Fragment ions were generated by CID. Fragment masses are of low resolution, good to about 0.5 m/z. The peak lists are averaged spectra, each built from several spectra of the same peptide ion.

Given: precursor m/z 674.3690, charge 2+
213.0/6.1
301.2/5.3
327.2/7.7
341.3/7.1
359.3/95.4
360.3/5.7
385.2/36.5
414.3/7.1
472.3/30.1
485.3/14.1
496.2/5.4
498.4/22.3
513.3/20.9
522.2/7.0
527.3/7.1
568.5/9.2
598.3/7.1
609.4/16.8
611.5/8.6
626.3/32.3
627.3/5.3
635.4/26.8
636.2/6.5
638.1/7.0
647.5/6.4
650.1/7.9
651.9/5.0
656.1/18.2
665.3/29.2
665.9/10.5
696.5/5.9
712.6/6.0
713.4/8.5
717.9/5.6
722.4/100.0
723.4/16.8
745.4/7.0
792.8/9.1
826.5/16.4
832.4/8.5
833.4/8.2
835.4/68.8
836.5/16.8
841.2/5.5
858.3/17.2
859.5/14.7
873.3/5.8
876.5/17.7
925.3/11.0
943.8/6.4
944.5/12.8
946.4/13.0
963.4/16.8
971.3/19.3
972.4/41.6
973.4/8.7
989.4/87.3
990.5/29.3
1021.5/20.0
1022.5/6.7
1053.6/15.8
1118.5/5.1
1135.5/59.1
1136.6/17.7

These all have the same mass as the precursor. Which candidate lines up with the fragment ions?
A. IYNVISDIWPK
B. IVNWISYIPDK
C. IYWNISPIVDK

(B)

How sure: firm
Assignments:
722.4 y6+
359.3 y3+
989.4 b8+
835.4 y7+
1135.5 y9+
626.3 b5+
472.3 y4+
990.5 b8+ M+1
665.3 parent-H2O++
635.4 y5+
513.3 b4+
1021.5 y8+
1136.6 y9+ M+1
876.5 b7+
609.4 b5-NH3+
723.4 y6+ M+1
836.5 y7+ M+1
485.3 a4+
568.5 y9++
713.4 b6+
327.2 b3+
341.3 y3-H2O+
598.3 a5+
1022.5 y8+ M+1
213.0 b2+
696.5 b6-NH3+
360.3 y3+ M+1
496.2 b4-NH3+
627.3 b5+ M+1
1118.5 y9-NH3+